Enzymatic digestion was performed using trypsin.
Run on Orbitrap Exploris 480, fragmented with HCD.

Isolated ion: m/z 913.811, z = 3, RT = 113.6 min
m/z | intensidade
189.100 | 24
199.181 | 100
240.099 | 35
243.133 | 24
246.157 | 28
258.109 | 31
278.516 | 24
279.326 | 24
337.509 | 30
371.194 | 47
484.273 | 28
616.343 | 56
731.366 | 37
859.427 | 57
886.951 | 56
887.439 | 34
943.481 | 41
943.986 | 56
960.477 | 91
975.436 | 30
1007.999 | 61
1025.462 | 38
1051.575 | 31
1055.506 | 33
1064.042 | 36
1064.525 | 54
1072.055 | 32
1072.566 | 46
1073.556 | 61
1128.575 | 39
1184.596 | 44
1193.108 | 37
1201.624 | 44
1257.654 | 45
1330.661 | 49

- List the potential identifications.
  * LLEQLQEIGQEKEQLTQDLQEAR, 98%

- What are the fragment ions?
  246.157 = y2 | 616.343 = y5 | 731.366 = y6 | 859.427 = y7 | 960.477 = y8 | 1073.556 = y9 | 1201.624 = y10 | 1330.661 = y11 | 886.951 = y15 2+ | 943.481 = y16 2+ | 1007.999 = y17 2+ | 1072.055 = y18 2+ | 1128.575 = y19 2+ | 484.273 = b4 | 1184.596 = y10-NH3 | 199.181 = a2 | 240.099 = int(EQ-H2O) | 243.133 = int(LE) | 258.109 = int(EQ) | 371.194 = int(LEQ) | 943.986 = y16 2+ M+1 | 1072.566 = y18 2+ M+1

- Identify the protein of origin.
  GRIP1-associated protein 1 (Gripap1, Q8VD04), residues 366 to 388.

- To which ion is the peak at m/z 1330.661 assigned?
  m/z 1330.661 is due to y11, that is, the last 11 residues (EQLTQDLQEAR), charge 1+.

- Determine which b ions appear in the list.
  b4.

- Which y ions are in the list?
  y2, y5, y6, y7, y8, y9, y10, y11, y15, y16, y17, y18 and y19.